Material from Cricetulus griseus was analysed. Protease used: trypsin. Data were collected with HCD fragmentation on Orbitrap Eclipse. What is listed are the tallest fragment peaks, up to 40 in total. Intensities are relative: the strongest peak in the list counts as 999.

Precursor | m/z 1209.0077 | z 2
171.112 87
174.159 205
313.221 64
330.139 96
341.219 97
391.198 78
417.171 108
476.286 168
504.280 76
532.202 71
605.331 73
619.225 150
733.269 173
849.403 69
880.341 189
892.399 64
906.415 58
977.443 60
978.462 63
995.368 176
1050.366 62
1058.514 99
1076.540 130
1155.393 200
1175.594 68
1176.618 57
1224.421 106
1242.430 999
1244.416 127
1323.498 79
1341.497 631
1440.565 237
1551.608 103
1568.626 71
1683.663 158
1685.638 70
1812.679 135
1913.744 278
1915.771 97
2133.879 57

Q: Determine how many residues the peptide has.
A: 22 residues in total.

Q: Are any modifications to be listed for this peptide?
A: Yes, it has carbamidomethylation on C13.

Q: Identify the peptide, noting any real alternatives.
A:
1) GILGYTEDQVVSC[Carbamidomethyl]DFNSDSHSS, high

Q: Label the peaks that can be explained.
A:
m/z 171.112: b(2)
m/z 313.221: a(4)
m/z 330.139: y(3)
m/z 341.219: b(4)
m/z 417.171: y(4)
m/z 476.286: a(5)
m/z 504.280: b(5)
m/z 532.202: y(5)
m/z 605.331: b(6)
m/z 619.225: y(6)
m/z 733.269: y(7)
m/z 849.403: b(8)
m/z 880.341: y(8)
m/z 977.443: b(9)
m/z 995.368: y(9)
m/z 1058.514: b(10)-18
m/z 1076.540: b(10)
m/z 1155.393: y(10)
m/z 1175.594: b(11)
m/z 1224.421: y(11)-18
m/z 1242.430: y(11)
m/z 1323.498: y(12)-18
m/z 1341.497: y(12)
m/z 1440.565: y(13)
m/z 1551.608: y(14)-17
m/z 1568.626: y(14)
m/z 1683.663: y(15)
m/z 1812.679: y(16)
m/z 1913.744: y(17)

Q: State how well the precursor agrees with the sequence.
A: Calculated m/z: 1209.0135; error: -4.8 ppm.

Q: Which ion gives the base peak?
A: Ion: y(11). m/z: 1242.430. Corresponds to the last 11 residues (SCDFNSDSHSS), charge 1+.

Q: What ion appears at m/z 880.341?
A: At m/z 880.341 the ion is y(8), which denotes the last 8 residues (FNSDSHSS), charge 1+.